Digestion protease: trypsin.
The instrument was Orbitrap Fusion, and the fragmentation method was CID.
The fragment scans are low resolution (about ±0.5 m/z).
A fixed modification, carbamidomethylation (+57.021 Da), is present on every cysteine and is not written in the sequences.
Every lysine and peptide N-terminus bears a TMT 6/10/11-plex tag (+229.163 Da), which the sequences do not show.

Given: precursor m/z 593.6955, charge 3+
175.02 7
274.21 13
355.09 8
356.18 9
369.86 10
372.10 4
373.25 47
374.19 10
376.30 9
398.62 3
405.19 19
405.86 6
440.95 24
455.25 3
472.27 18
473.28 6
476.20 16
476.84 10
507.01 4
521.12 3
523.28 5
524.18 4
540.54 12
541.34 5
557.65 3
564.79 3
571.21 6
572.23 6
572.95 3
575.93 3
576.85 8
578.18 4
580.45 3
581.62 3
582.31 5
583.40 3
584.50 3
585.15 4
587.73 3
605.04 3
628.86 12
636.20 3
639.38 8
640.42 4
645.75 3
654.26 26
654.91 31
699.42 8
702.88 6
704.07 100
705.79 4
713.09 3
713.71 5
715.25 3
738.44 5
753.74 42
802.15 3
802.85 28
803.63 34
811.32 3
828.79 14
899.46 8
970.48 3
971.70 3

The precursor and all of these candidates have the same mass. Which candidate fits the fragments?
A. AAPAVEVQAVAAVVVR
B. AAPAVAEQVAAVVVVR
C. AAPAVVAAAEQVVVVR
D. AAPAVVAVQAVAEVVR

C. Counting the matched b and y ions gives 10 for A, 10 for B, 15 for C and 12 for D.

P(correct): 99%
Annotated peaks: 175.02 [y1], 274.21 [y2], 356.18 [y3-NH3], 369.86 [b6²⁺], 373.25 [y3], 374.19 [y3+i], 440.95 [b8²⁺], 455.25 [y4-NH3], 472.27 [y4], 473.28 [y4+i], 476.20 [b9²⁺], 639.38 [b5], 640.42 [b5+i], 654.26 [b12²⁺], 699.42 [y6], 704.07 [b13²⁺], 738.44 [b6], 753.74 [b14²⁺], 802.85 [b15²⁺], 899.46 [y8], 970.48 [y9]